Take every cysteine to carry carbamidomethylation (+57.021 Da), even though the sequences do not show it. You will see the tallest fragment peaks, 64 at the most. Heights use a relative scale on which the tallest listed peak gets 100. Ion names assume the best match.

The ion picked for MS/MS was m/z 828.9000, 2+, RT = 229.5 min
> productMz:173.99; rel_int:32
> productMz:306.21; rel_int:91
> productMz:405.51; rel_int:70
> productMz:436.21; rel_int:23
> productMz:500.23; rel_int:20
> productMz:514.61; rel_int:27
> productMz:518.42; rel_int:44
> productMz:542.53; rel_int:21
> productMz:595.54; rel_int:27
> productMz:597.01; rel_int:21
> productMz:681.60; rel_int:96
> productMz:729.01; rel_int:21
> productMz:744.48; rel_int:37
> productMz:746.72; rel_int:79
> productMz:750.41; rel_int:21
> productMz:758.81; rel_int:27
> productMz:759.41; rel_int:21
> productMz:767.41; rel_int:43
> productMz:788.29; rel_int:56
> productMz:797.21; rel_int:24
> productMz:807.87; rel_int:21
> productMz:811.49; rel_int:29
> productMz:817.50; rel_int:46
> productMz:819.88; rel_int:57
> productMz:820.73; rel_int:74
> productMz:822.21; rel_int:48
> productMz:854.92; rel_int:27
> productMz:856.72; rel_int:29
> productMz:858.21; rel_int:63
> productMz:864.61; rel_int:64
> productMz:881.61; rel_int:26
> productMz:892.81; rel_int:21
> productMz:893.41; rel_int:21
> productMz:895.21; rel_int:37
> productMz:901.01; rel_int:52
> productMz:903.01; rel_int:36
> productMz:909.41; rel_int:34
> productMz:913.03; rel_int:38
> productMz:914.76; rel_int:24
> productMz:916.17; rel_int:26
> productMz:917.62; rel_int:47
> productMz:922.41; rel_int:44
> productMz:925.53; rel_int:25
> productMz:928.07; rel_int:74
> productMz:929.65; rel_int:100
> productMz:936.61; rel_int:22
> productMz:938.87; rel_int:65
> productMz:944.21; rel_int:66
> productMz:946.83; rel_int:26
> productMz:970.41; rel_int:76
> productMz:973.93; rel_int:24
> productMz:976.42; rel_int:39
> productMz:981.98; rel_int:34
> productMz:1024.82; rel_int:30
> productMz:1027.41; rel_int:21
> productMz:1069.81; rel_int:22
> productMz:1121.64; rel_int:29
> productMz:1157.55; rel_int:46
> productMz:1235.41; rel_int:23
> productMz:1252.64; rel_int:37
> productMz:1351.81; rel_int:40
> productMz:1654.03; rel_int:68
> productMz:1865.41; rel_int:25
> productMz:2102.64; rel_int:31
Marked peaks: 306.21 -> y2 +MR, 405.51 -> y3 +V, 518.42 -> y4 +L, 681.60 -> y5 +Y, 1157.55 -> y9, 729.01 -> y12^2 +AEV, 500.23 -> b5, 744.48 -> b7 +DE, 976.42 -> b9 +TM, 1252.64 -> b11 +YL, 1351.81 -> b12 +V, 1121.64 -> b10-H2O, 819.88 -> precursor-H2O^2
What it could be: {"LSAEVDETMYLVMR": "99%"}
Mods: none; Elemental formula: C71H117N17O24S2; Calculated monoisotopic mass: 1655.7899 Da; Error: -2.7 ppm; Share of listed intensity explained: 24%; Bond coverage: 7 of 13; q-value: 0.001; Source protein: Phospho-2-dehydro-3-deoxyheptonate aldolase (aroF3, A0A975BA40); Protein positions: 78-91; Taxon: Desulfonema limicola; Stretches of unproven order: L1-S2, A3-V5, D6-E7, T8-M9, M13-R14

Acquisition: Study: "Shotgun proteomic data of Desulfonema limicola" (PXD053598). Sample source (organism): Desulfonema limicola str. Jadebusen. Sample conditions: strain: Jadebusen; material: cells; extract: whole-cell urea/thiourea lysate, tryptic in-solution digest (shotgun). The proteins had been digested by trypsin. Instrument | Bruker Daltonics amaZon series. Expect fragment mass errors of up to 0.5 m/z.